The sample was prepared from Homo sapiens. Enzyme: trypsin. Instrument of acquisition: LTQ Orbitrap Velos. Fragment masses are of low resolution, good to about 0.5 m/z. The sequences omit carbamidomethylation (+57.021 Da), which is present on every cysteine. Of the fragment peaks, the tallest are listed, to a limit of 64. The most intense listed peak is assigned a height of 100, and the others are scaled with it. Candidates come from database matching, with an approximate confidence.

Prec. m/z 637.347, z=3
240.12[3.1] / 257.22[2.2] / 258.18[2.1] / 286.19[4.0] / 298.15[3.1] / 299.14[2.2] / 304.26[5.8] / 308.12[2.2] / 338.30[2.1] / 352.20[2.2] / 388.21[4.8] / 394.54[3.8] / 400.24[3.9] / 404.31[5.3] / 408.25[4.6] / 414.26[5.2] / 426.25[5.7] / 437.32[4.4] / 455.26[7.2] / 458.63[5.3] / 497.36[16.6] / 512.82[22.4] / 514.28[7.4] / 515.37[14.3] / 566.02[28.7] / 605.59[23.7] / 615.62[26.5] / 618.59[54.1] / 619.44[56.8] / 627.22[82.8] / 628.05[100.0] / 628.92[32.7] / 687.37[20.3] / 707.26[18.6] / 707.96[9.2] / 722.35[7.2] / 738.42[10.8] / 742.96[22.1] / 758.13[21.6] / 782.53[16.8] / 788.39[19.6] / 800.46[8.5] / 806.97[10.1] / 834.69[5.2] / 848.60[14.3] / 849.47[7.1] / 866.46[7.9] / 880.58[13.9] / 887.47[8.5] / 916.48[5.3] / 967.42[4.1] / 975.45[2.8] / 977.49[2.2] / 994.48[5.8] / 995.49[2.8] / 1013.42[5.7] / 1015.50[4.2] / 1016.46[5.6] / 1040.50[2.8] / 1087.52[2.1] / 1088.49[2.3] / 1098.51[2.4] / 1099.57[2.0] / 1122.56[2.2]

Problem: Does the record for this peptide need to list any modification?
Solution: Yes, it has a heavy SILAC label on R1, oxidation on M14 and a SILAC label on K15.

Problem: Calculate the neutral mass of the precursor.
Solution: 1909.019 Da = 3 × (m/z − 1.00728).

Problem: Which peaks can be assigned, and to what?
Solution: 298.15 = y2+, 426.25 = y3+, 497.36 = y4+, 738.42 = y6+, 866.46 = y7+, 994.48 = y8+, 1122.56 = y9+, 404.31 = b3+, 788.39 = b6+, 916.48 = b7+, 707.26 = b11++, 742.96 = b12++, 806.97 = b13++, 880.58 = b14++, 408.25 = y3-H2O+, 515.37 = b4-NH3+, 995.49 = y8+ 13C

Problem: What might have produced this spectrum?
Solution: R[Label:13C(6)]LQQQQQQQQLAQM[Oxidation]K[Label:2H(4)] (0.99)